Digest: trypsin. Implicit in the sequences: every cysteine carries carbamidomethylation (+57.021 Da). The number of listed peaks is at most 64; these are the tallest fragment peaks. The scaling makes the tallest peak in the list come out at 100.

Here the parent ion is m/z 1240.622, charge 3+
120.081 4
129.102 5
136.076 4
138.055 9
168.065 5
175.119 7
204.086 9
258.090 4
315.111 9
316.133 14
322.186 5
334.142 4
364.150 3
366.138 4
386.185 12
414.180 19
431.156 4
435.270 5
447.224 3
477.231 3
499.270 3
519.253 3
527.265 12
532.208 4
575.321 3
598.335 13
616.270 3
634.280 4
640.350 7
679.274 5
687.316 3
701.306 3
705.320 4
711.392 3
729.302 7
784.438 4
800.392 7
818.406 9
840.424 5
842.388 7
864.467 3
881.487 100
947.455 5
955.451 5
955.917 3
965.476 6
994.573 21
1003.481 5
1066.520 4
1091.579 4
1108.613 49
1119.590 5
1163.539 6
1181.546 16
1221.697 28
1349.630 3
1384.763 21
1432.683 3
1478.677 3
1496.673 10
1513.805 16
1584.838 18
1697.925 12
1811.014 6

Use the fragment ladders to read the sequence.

The precursor at m/z 1240.622 with charge 3+ has a neutral mass of 3718.844 Da.

y ions read from the C-terminal end; the starting point is water plus a proton (19.018):
y1 175.119: +156.101 = R
y2 322.186: +147.067 = F
y3 435.270: +113.084 = L/I
y4 598.335: +163.065 = Y
y6 784.438: +186.103 = maybe S + V; order not shown
y7 881.487: +97.049 = P
y8 994.573: +113.086 = L/I
y9 1108.613: +114.040 = N
y10 1221.697: +113.084 = L/I
y11 1384.763: +163.066 = Y
y12 1513.805: +129.042 = E
y13 1584.838: +71.033 = A
y14 1697.925: +113.087 = L/I
y15 1811.014: +113.089 = L/I
The gap from the last y ion to the whole peptide (MH+) is 1908.84, which corresponds to a gap (residues unknown)

Series: b; read from: N-terminus; start: a proton (1.007):
b? 519.253: +518.246 = a gap (residues unknown)
b? 634.280: +115.027 = D
b? 705.320: +71.040 = A
b? 818.406: +113.086 = L/I
b? 965.476: +147.070 = F
b? 1066.520: +101.044 = T
b? 1181.546: +115.026 = D
b? 1349.630: +168.084 = maybe A + P; order not shown
b? 1496.673: +147.043 = M(+15.99)

Given the precursor mass, the b ion at 1496.673 and the y ion at 1811.014 break bonds that are 413.17 apart: a gap (residues unknown)

From these steps alone: <gap 518.246>DALFTD<gap 168.084>M[+15.9949]<gap 413.17>LLAEYLNLP<gap 186.103>YLFR. Each L may be isoleucine.

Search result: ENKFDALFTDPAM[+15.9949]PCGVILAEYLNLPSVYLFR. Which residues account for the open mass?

The gap of 518.246 is ENKF, calculated 518.249.
The gap of 168.084 is PA, calculated 168.090.
The gap of 413.17 is PC[+57.0215]GV, calculated 413.173.
The gap of 186.103 is SV, calculated 186.100.
The peptide's calculated mass is 3718.842 Da.

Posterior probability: 99%
Assignments:
mz,ion
120.081,imm(F)
136.076,imm(Y)
175.119,y1+
258.090,PC internal
315.111,PCG internal
316.133,PAM[+15.9949] internal
322.186,y2+
334.142,FDA internal
364.150,FTD internal
414.180,PCGV internal
431.156,DPAM[+15.9949] internal
435.270,y3+
447.224,FDAL internal
477.231,LFTD internal
519.253,b4+
527.265,PCGVI internal
598.335,y4+
616.270,b5-H2O+
634.280,b5+
640.350,PCGVIL internal
687.316,b6-H2O+
705.320,b6+
784.438,y6+
800.392,b7-H2O+
818.406,b7+
864.467,y7-NH3+
881.487,y7+
947.455,b8-H2O+
965.476,b8+
994.573,y8+
1066.520,b9+
1091.579,y9-NH3+
1108.613,y9+
1163.539,b10-H2O+
1181.546,b10+
1221.697,y10+
1349.630,b12+
1384.763,y11+
1496.673,b13+
1513.805,y12+
1584.838,y13+
1697.925,y14+
1811.014,y15+